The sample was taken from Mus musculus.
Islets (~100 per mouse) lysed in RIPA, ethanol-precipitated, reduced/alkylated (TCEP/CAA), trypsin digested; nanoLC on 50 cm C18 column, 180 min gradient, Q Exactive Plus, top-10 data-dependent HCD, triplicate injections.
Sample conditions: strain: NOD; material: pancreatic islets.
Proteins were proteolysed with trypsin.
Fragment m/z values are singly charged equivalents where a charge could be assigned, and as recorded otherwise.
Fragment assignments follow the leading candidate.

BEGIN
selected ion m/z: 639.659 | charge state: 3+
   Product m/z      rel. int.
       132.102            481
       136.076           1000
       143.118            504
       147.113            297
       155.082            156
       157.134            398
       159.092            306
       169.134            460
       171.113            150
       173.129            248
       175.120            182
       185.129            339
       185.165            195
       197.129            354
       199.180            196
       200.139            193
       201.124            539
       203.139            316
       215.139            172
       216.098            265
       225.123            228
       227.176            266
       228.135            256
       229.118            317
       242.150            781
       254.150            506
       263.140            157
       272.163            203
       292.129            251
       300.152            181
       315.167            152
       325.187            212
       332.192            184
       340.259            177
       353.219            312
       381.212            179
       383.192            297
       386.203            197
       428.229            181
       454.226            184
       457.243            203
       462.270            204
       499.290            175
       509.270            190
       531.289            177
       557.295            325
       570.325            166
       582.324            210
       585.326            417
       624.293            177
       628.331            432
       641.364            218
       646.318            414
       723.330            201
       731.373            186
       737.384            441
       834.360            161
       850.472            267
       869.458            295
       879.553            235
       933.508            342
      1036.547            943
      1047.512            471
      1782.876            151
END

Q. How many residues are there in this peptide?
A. 17 residues.

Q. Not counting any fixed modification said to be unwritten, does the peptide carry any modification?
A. Yes - carbamidomethylation on the N-terminus.

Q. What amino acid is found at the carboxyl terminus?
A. K = lysine.

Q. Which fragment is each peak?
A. y1 at 147.113; y3 at 332.192; y6 at 723.330; y9 at 1047.512; b1 at 171.113; b2 at 272.163; b5 at 557.295; b6 at 628.331; y3-NH3 at 315.167; y7-NH3 at 834.360; b2-H2O at 254.150; b3-H2O at 353.219; a1 at 143.118; internal PVQ at 325.187

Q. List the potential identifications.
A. [Carbamidomethyl]-LTVADALEPVQFEDGQK, 90%